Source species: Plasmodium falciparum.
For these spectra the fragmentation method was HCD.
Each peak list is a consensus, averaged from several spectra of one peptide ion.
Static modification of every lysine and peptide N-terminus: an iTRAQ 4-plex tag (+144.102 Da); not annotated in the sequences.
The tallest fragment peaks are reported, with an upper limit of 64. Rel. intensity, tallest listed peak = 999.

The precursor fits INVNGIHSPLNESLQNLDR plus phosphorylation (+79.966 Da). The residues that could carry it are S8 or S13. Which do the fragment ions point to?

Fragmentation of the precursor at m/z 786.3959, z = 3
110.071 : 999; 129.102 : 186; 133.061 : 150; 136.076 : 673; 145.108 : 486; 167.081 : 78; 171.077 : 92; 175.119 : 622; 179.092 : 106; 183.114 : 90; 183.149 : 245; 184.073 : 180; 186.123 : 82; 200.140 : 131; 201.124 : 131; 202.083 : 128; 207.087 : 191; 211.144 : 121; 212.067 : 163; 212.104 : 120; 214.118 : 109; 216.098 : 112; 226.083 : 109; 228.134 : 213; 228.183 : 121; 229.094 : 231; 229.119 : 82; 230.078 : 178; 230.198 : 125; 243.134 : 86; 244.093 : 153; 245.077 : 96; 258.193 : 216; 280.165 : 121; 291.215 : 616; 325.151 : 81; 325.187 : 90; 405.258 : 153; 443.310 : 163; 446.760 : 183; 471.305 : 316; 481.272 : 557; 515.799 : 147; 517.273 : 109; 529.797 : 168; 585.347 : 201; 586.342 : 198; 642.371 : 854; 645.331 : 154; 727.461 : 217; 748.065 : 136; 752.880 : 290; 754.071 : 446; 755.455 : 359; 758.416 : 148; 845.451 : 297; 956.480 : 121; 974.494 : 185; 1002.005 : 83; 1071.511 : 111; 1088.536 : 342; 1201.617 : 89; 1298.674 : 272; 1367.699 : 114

The site that agrees with y7+ at 845.451, y9+ at 1088.536 and y11+ at 1298.674 is S8 and not S13. Localized to S8: INVNGIHS[+79.9663]PLNESLQNLDR.

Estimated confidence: confident, 99%
Peak identities:
* 110.071 = Imm-H
* 145.108 = cleaved tag
* 175.119 = y1+
* 183.114 = int SL-H2O
* 183.149 = int PL-CO
* 186.123 = int NV-CO
* 200.140 = int LN-CO
* 201.124 = int SL
* 211.144 = int PL
* 214.118 = int NV
* 216.098 = int NE-CO
* 226.083 = int NE-H2O
* 228.134 = int LN
* 229.119 = int LD
* 230.198 = a1+
* 244.093 = int NE
* 258.193 = b1+
* 325.187 = int PLN
* 443.310 = a3+
* 446.760 = b7++
* 471.305 = b3+
* 481.272 = b8-H3PO4++
* 517.273 = y4+
* 529.797 = b9-H3PO4++
* 585.347 = b4+
* 586.342 = b10-H3PO4++
* 642.371 = b5+
* 645.331 = y5+
* 727.461 = a6+
* 752.880 = y13-H3PO4++
* 755.455 = b6+
* 758.416 = y6+
* 845.451 = y7+
* 956.480 = y8-H2O+
* 974.494 = y8+
* 1071.511 = y9-NH3+
* 1088.536 = y9+
* 1201.617 = y10+
* 1298.674 = y11+
* 1367.699 = y12-H3PO4+